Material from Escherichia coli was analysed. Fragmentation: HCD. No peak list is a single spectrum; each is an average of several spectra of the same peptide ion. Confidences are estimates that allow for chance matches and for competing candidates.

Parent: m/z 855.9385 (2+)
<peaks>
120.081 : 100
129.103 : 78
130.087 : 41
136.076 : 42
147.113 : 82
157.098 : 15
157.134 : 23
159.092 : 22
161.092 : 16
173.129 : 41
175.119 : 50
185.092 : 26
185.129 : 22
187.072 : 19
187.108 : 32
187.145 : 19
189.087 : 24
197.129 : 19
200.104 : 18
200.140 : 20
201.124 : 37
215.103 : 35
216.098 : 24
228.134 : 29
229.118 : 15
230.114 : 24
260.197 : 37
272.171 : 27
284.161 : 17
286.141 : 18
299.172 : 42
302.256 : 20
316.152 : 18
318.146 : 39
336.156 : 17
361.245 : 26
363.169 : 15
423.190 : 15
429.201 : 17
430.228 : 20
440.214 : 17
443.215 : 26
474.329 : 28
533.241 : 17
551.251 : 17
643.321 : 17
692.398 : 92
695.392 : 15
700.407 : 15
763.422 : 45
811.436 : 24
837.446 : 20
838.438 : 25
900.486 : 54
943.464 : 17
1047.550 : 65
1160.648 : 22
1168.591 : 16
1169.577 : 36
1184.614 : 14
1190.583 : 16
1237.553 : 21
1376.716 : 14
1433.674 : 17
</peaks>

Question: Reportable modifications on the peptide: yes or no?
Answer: Negative.

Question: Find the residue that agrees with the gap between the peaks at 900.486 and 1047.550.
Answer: The distance between the peaks is 147.064, which fits the residue mass of phenylalanine (F), 147.068.

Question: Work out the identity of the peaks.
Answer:
- 120.081: F immonium
- 129.103: y1-H2O
- 130.087: y1-NH3
- 147.113: y1
- 161.092: a2
- 189.087: b2
- 260.197: y2
- 316.152: internal SDL
- 318.146: b3-H2O
- 336.156: b3
- 361.245: y3
- 363.169: internal FSQ
- 423.190: b4
- 474.329: y4
- 533.241: b5-H2O
- 551.251: b5
- 763.422: y7
- 900.486: y8
- 1047.550: y9
- 1237.553: b11
- 1433.674: b13-H2O

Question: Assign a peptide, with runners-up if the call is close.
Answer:
* TSFSQIFHSSDLTIK [99%]

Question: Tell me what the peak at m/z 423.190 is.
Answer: m/z 423.190 represents b4, namely the first 4 residues (TSFS), charge 1+.

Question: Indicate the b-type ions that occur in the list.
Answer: b2, b3, b4, b5 and b11.

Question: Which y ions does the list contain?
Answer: y1, y2, y3, y4, y7, y8 and y9.